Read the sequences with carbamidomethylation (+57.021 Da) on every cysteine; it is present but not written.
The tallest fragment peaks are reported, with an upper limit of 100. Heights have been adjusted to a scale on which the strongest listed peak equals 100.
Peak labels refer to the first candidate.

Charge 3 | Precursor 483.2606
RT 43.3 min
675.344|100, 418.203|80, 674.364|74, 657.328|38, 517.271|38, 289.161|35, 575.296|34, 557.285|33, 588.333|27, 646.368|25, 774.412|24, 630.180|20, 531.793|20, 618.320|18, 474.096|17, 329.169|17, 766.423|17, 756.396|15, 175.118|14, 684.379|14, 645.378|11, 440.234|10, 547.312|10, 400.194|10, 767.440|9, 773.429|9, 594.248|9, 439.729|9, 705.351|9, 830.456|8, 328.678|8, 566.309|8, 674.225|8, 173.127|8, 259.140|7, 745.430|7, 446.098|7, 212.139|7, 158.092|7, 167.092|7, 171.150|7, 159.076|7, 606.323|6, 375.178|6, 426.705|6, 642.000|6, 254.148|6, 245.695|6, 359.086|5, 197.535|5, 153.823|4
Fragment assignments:
158.092: y1-NH3
159.076: internal GT
175.118: y1
259.140: y5++
289.161: y3
328.678: b6-H2O++
329.169: b6-NH3++
375.178: b3
400.194: y4-H2O
418.203: y4
517.271: y5
557.285: b5-H2O
575.296: b5
618.320: y6
646.368: a6
657.328: b6-NH3
674.364: b6
675.344: y7
756.396: b7-NH3
773.429: b7
774.412: y8
830.456: b8
Proposed sequence: RMSVTVVGTVEGGR [99%]
Modified residues: none | Monoisotopic mass: 1446.7613 Da | Precursor mass error: -0.9 ppm | Cleavages seen: 9 of 13 | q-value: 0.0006

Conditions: The biological material was derived from Arabidopsis thaliana. Enzyme: trypsin.